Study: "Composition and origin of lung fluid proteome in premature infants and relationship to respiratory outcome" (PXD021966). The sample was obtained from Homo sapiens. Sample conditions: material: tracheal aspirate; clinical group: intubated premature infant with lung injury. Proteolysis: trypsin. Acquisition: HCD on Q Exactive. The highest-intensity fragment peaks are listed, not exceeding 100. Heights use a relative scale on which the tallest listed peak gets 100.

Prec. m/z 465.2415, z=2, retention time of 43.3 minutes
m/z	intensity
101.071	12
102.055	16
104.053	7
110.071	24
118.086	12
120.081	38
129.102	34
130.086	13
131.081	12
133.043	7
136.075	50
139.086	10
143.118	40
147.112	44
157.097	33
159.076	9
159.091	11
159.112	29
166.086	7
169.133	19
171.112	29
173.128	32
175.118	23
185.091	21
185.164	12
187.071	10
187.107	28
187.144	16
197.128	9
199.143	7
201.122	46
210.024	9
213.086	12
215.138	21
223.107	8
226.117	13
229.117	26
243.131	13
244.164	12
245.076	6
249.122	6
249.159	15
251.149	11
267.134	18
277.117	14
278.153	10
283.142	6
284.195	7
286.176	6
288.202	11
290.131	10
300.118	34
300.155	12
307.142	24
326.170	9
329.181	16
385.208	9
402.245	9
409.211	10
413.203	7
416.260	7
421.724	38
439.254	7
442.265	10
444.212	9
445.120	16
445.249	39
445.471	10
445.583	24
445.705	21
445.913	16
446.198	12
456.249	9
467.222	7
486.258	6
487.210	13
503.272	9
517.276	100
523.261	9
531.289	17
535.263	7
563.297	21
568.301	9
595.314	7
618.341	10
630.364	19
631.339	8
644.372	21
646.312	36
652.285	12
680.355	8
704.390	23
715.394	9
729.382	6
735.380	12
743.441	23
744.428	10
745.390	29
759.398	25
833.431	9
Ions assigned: 147.112 -> y1 +K, 307.142 -> y2 +C(+57.02), 517.276 -> y4 +PI, 630.364 -> y5 +L, 745.390 -> y6 +D, 421.724 -> y7 2+ +P, 185.091 -> b2 +SP, 300.118 -> b3 +D, 413.203 -> b4 +L, 129.102 -> y1-H2O, 130.086 -> y1-NH3, 157.097 -> a2, 385.208 -> a4, 326.170 -> PDL internal, 439.254 -> DLPI internal, 133.043 -> C(cam) immonium
Peptide candidates:
1. SPDLPIC(+57.02)K	99%
Modifications: carbamidomethylation on C7
Calculated monoisotopic mass: 928.4688 Da
Precursor error: -0.4 ppm
Intensity explained: 25%
Cleavages seen: 6 of 7
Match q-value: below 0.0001
Protein: Complement factor H (CFH, P08603)
Residues: 617-624
Protein's organism: Homo sapiens
Termini: one end was not made by the enzyme
Order not fixed by the main ion series: P5-I6